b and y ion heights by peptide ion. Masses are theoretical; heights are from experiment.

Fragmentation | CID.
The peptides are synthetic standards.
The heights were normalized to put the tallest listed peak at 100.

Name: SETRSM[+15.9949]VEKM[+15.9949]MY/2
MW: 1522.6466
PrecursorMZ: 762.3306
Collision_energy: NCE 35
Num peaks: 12
460.157 33 y3
532.756 22 b9^2
588.252 33 y4
606.273 44 b10^2
654.293 78 y10^2
671.794 78 b11^2
708.298 22 b6
717.295 22 y5
718.815 11 y11^2
807.367 44 b7
936.409 67 b8
1064.504 100 b9

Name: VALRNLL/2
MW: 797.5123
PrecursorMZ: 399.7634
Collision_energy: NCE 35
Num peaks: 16
132.102 13 y1
171.113 36 b2
245.186 4 y2
258.169 1 y4^2
277.674 1 b5^2
284.197 6 b3
314.711 4 y5^2
334.216 28 b6^2
350.229 5 y6^2
359.229 3 y3
440.298 7 b4
515.330 15 y4
554.341 7 b5
628.414 100 y5
667.425 58 b6
699.451 21 y6

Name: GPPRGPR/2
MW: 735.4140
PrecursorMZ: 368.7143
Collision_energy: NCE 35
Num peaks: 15
155.081 23 b2
175.119 100 y1
233.132 1 b5^2
243.151 2 y4^2
252.134 5 b3
272.172 14 y2
281.658 3 b6^2
291.677 27 y5^2
329.193 59 y3
340.204 21 y6^2
408.235 19 b4
465.257 9 b5
485.294 16 y4
562.310 12 b6
582.347 23 y5

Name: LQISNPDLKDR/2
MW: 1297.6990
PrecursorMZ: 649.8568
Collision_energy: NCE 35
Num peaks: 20
242.150 44 b2
290.146 5 y2
355.234 13 b3
372.206 4 y6^2
418.241 7 y3
429.227 6 y7^2
442.266 3 b4
472.743 7 y8^2
529.285 64 y9^2
531.325 31 y4
556.309 8 b5
593.315 21 y10^2
743.405 100 y6
768.389 8 b7
857.448 32 y7
881.473 3 b8
944.480 88 y8
1009.568 2 b9
1057.564 78 y9
1124.595 16 b10

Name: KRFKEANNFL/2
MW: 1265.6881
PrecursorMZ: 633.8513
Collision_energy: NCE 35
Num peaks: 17
279.170 3 y2
285.203 3 b2
393.213 2 y3
432.272 3 b3
437.748 2 b7^2
494.770 25 b8^2
560.367 26 b4
568.304 100 b9^2
569.804 11 y9^2
578.293 2 y5
689.409 11 b5
707.336 2 y6
760.446 7 b6
835.431 1 y7
874.489 8 b7
982.499 4 y8
988.532 5 b8

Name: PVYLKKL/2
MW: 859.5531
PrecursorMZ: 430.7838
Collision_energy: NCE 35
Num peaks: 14
132.102 2 y1
197.128 34 b2
260.197 15 y2
332.723 4 y5^2
360.192 14 b3
365.237 36 b6^2
382.257 5 y6^2
388.292 8 y3
473.276 9 b4
501.376 12 y4
601.371 9 b5
664.439 100 y5
729.466 7 b6
763.508 11 y6

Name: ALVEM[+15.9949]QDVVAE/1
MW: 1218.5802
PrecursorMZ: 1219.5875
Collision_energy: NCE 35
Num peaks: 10
560.275 2 b5
660.320 3 y6
688.333 4 b6
803.360 8 b7
807.355 3 y7
902.429 52 b8
936.398 4 y8
1001.497 100 b9
1035.466 2 y9
1072.534 55 b10